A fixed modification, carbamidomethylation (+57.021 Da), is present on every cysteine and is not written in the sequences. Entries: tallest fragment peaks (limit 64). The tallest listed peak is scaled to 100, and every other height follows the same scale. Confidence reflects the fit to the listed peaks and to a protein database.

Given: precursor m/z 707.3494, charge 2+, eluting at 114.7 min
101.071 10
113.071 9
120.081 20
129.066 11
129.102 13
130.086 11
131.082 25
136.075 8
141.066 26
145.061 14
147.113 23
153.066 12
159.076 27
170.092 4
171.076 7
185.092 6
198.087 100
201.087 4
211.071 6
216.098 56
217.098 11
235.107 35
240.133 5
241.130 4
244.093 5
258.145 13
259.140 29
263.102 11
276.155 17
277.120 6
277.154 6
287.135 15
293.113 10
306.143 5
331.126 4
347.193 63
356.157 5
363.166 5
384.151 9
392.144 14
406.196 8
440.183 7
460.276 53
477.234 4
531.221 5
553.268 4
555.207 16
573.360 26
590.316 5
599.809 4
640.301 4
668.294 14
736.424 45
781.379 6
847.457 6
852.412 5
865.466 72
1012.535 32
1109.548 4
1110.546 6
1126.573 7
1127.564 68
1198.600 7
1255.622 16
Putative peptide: ASGAN(+0.98)FEYIIAEK
Assignment confidence: 0.99
Other candidates: none close
Modified residues: deamidation on N5 | Monoisotopic mass: 1412.6824 Da | Taxon: Homo sapiens
Peaks accounted for: 101.071 = int. GA-CO; 120.081 = immonium F; 129.066 = int. GA; 129.102 = y(1)-H2O; 130.086 = y(1)-NH3; 131.082 = a(2); 136.075 = immonium Y; 141.066 = b(2)-H2O; 145.061 = int. SG; 147.113 = y(1); 159.076 = b(2); 198.087 = b(3)-H2O; 201.087 = int. AE; 216.098 = b(3); 235.107 = int. N(+0.98)F-CO; 244.093 = int. GAN(+0.98); 258.145 = y(2)-H2O; 259.140 = a(4); 263.102 = int. N(+0.98)F; 276.155 = y(2); 277.120 = int. FE; 277.154 = int. YI; 287.135 = b(4); 293.113 = int. EY; 331.126 = int. SGAN(+0.98); 347.193 = y(3); 384.151 = b(5)-H2O; 392.144 = int. N(+0.98)FE; 406.196 = int. EYI; 440.183 = int. FEY; 460.276 = y(4); 531.221 = b(6)-H2O; 553.268 = int. FEYI; 555.207 = int. N(+0.98)FEY; 573.360 = y(5); 599.809 = y(10)++; 736.424 = y(6); 847.457 = y(7)-H2O; 865.466 = y(7); 1012.535 = y(8); 1109.548 = y(9)-H2O; 1110.546 = y(9)-H2O iso1; 1127.564 = y(9); 1198.600 = y(10); 1255.622 = y(11)

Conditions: Species of origin: Homo sapiens. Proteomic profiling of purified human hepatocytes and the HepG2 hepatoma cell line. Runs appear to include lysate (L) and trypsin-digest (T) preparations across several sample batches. Recorded for this sample: method: Q Exactive, LC-MS/MS. Method used for fragmentation: HCD.